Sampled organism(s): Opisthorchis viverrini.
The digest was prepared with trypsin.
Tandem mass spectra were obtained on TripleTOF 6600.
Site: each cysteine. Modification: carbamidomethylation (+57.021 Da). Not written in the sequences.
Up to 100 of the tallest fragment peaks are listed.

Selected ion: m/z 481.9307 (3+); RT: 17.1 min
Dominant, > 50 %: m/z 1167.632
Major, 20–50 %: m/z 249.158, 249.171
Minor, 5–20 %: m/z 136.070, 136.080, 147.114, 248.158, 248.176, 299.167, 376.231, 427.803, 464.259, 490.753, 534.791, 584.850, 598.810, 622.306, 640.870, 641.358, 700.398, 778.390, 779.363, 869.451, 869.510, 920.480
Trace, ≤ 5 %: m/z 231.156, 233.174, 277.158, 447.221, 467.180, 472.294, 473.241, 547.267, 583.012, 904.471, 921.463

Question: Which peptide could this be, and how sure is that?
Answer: YLVAQPPKPSDTK
Chance of being right: 0.99

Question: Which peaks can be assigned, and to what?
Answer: a1 (136.080), y1 (147.114), y2 (248.158), a2 (249.158), b2 (277.158), int VAQ (299.167), b3 (376.231), y9-17(2+) (490.753), y10(2+) (534.791), y5 (547.267), b11(2+) (598.810), y12(2+) (640.870), y8 (869.451), y11 (1167.632)

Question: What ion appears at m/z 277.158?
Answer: The annotation at m/z 277.158 is b2, which stands for the first 2 residues (YL), charge 1+.